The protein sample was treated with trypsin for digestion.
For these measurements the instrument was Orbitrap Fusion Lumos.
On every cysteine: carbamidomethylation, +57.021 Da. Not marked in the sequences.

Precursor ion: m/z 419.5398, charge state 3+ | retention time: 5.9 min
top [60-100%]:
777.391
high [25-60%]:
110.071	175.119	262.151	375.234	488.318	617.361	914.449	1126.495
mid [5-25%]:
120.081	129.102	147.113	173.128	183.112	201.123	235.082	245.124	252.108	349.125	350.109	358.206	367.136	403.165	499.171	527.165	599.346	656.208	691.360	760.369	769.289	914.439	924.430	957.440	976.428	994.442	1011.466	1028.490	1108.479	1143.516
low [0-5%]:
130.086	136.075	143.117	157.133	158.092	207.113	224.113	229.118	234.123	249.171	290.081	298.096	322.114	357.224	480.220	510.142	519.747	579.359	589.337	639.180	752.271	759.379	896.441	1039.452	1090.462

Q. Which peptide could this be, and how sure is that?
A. LDNHCELLSR (firm, 99%)

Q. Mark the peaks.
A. 175.119 -> y1 | 262.151 -> y2 | 375.234 -> y3 | 488.318 -> y4 | 617.361 -> y5 | 777.391 -> y6 | 914.449 -> y7 | 1028.490 -> y8 | 1143.516 -> y9 | 229.118 -> b2 | 480.220 -> b4 | 769.289 -> b6 | 158.092 -> y1-NH3 | 245.124 -> y2-NH3 | 357.224 -> y3-H2O | 358.206 -> y3-NH3 | 599.346 -> y5-H2O | 759.379 -> y6-H2O | 760.369 -> y6-NH3 | 896.441 -> y7-H2O | 1011.466 -> y8-NH3 | 1126.495 -> y9-NH3 | 752.271 -> b6-NH3 | 201.123 -> a2 | 224.113 -> int. NH-CO | 252.108 -> int. NH | 290.081 -> int. CE | 298.096 -> int. HC | 367.136 -> int. DNH | 403.165 -> int. CEL | 527.165 -> int. DNHC | 110.071 -> imm(H)